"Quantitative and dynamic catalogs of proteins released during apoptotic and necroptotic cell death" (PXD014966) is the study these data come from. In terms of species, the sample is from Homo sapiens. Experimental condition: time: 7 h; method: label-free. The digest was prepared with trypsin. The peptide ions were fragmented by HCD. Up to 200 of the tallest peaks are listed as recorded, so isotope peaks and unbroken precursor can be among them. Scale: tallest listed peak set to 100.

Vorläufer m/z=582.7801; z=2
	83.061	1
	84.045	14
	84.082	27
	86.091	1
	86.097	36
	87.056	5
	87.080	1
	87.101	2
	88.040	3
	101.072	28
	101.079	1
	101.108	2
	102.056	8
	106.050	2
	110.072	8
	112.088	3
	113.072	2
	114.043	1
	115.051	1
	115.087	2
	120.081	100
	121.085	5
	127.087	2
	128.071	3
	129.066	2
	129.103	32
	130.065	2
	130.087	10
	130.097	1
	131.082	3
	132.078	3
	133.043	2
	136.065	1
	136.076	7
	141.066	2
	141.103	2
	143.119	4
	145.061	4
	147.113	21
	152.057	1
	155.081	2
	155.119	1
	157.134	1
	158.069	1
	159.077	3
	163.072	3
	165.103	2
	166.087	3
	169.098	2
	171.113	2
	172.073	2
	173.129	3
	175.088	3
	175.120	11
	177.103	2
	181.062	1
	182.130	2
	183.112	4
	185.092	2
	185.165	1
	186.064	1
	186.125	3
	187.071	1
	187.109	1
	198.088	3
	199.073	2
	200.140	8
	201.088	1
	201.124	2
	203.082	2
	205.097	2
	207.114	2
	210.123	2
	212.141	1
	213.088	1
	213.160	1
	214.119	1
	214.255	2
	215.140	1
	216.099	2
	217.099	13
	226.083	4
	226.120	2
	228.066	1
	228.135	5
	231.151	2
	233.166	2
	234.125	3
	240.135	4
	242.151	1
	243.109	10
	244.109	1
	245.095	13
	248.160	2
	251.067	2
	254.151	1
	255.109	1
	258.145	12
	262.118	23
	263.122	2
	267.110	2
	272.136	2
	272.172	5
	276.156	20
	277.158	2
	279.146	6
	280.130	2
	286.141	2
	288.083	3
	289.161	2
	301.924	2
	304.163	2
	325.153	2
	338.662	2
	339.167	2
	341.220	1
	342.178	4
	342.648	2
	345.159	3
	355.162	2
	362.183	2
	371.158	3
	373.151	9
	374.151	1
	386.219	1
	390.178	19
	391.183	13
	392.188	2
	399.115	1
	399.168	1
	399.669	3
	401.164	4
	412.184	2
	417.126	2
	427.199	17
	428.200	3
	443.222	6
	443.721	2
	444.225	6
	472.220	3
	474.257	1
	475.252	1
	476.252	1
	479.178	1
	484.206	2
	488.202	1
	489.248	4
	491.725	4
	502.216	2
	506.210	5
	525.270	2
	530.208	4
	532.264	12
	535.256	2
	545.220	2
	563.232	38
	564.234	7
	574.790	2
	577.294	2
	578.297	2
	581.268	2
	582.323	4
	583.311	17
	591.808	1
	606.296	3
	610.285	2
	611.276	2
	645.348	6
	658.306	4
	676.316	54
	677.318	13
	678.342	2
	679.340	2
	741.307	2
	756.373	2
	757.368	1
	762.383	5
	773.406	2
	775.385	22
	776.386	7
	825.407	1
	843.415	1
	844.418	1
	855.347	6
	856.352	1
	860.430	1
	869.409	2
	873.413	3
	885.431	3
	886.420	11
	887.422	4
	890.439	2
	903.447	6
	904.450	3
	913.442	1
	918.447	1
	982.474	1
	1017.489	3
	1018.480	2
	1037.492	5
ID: FNQVLGDDEK, probability 99%
Chemical formula: C50H77N13O19
Error: -0.2 ppm
Bond coverage: 8 of 9
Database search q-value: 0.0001
Protein's organism: Homo sapiens
Order not shown by the fragments: none
Peak annotations: 84.045 imm. E-H2O, 84.082 imm. K-NH3, 86.097 imm. L/I, 87.056 imm. N, 87.101 imm. L/I 13C, 88.040 imm. D, 101.072 imm. Q, 101.108 imm. K, 102.056 imm. E, 120.081 imm. F, 121.085 imm. F 13C, 129.103 y1-H2O, 130.087 y1-NH3, 143.119 int(LG-CO), 147.113 y1, 171.113 int(LG), 185.165 int(VL-CO), 200.140 int(QV-CO), 213.160 int(VL), 228.135 int(QV), 234.125 a2, 243.109 int(NQ), 244.109 b2-H2O, 245.095 b2-NH3, 258.145 y2-H2O, 262.118 b2, 263.122 b2 13C, 276.156 y2, 277.158 y2 13C, 286.141 int(LGD), 288.083 int(GDD), 338.662 y6++, 339.167 y6++ 13C, 341.220 int(QVL), 342.178 int(NQV), 362.183 a3, 373.151 b3-NH3, 374.151 b3-NH3 13C, 390.178 b3, 417.126 int(GDDE), 443.222 y8-H2O++, 443.721 y8-H2O++ 13C, 472.220 b4-NH3, 488.202 y4-H2O, 489.248 b4, 506.210 y4, 545.220 y5-H2O, 563.232 y5, 564.234 y5 13C, 658.306 y6-H2O, 676.316 y6, 677.318 y6 13C, 756.373 b7-H2O, 775.385 y7, 776.386 y7 13C, 885.431 y8-H2O, 886.420 y8-NH3, 887.422 y8-NH3 13C, 903.447 y8, 904.450 y8 13C, 1017.489 y9
Probable second peptide in the scan: KFQGVAC[Carbamidomethyl]LDK/2 at m/z 583.31, with 535.256 y4, 606.296 y5, 762.383 y7, 890.439 y8